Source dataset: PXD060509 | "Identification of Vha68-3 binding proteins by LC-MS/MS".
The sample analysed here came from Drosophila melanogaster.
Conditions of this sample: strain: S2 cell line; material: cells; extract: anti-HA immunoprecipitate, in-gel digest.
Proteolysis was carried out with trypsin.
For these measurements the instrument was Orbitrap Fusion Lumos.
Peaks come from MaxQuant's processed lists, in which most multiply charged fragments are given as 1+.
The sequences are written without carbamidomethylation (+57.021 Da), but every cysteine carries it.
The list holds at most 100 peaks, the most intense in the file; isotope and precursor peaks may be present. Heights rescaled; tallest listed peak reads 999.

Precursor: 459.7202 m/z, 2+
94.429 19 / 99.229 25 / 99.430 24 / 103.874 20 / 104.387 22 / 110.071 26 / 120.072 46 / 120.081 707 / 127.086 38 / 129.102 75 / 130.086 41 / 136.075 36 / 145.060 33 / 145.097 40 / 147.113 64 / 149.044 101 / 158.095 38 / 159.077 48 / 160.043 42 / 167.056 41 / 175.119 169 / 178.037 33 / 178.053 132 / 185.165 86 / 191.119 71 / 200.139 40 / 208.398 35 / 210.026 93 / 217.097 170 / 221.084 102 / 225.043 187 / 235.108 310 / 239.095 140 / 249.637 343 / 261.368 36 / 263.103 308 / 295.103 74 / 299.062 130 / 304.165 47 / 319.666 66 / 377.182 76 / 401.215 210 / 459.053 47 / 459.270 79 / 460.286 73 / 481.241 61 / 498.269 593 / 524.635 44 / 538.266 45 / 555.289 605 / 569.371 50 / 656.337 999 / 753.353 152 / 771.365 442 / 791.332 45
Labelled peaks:
m/z 120.081: immonium F
m/z 158.095: y1-NH3
m/z 159.077: internal-TG
m/z 175.119: y1
m/z 235.108: a2
m/z 249.637: y4²⁺
m/z 263.103: b2
m/z 304.165: y2
m/z 319.666: y6-H2O²⁺
m/z 377.182: y7-H2O²⁺
m/z 401.215: y3
m/z 481.241: y4-NH3
m/z 498.269: y4
m/z 538.266: y5-NH3
m/z 555.289: y5
m/z 656.337: y6
m/z 753.353: y7-H2O
m/z 771.365: y7
Leading candidate: FDTGPPER, probability 0.99
Elemental formula: C40H59N11O14 | Monoisotopic mass: 917.4243 Da | Precursor error: +1.7 ppm | Share of listed intensity explained: 69% | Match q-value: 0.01 | Neutral mass: 917.426 Da | Cleavage: one end was not made by the enzyme